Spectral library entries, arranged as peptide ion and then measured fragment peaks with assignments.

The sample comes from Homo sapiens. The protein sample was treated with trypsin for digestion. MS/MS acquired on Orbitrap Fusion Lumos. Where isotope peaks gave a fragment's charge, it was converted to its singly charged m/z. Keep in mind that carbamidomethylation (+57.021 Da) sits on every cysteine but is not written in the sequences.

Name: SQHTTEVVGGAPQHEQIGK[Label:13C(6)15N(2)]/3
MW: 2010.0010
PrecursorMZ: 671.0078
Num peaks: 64
110.0714 6 Imm-H
115.0365 4
129.1023 8
137.1163 6 y1-H2O+
147.9303 4
147.9745 4
147.9825 9
147.9913 10
148.0000 9
148.0085 13
148.0176 28
148.0266 38
148.0466 29
148.0558 18
148.0644 9
148.0731 8
148.0819 8
148.0900 8
148.0990 4
148.1077 5
148.1338 4
155.1272 4 y1+
212.1484 8 y2+
216.0980 6 b2+
216.1339 6
239.1618 9
353.1562 9 b3+
361.0240 7
378.1894 5
414.2136 5
431.0829 22
446.2349 4
454.2053 6 b4+
565.2964 7 y11++
604.7220 6
609.8337 8
613.7304 7
614.2222 6
653.3243 8
659.3326 5
684.2936 7 b6+
719.3943 6 y6+
742.3448 7
783.3641 17 b7+
882.4323 4 b8+
899.4568 5
926.4817 6
944.5042 80 y8+
996.4690 10 b10+
1065.4832 21
1067.5164 6 b11+
1072.5570 5 y10+
1083.4587 4
1100.5638 6
1125.5420 12
1129.5814 23 y11+
1228.6466 4 y12+
1236.6700 100
1243.4840 32
1281.3324 11
1310.3372 6
1557.8093 14 y15+
1658.8585 25 y16+
1795.9169 33 y17+
Probability: 0.99

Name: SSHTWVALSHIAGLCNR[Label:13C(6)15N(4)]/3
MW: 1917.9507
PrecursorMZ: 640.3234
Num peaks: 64
110.0712 21 Imm-H
120.0808 6
129.1021 4
136.0760 4
197.1285 4
201.1238 7
228.1341 3
229.1182 11
235.1189 14
252.1796 10
311.1719 4
312.1307 8 b3+
336.1676 5
343.1616 7
345.2251 4
364.2357 8
388.1669 4 internal LCN
414.2361 4
436.7522 4
458.2404 4 internal TWVA
468.2800 3
475.7468 7 y8++
485.2804 10
485.7816 16
526.7579 5
545.2693 5
553.7731 3 b10++
576.6345 8
595.3564 9
620.7453 4
628.6550 6
629.3066 18 y5+
632.3223 12
674.3809 4
700.2790 4
700.3444 57 y6+
708.4425 5
743.6626 3
745.4103 11
769.3657 5 b7+
813.4276 31 y7+
838.4767 7
845.9453 5
852.5157 6
872.5015 8
892.4759 8
915.5261 7
935.5465 7
950.4805 5 y8+
951.4734 6 b9-H2O+
1052.5090 26
1052.5869 41
1066.6055 100
1142.6191 23
1221.6334 10 y11+
1225.6562 4
1243.6685 5
1278.7465 65
1459.7689 36
1477.7799 32
1506.7938 18 y13+
1607.8363 19 y14+
1787.9080 9
1805.9167 31
Probability: 0.99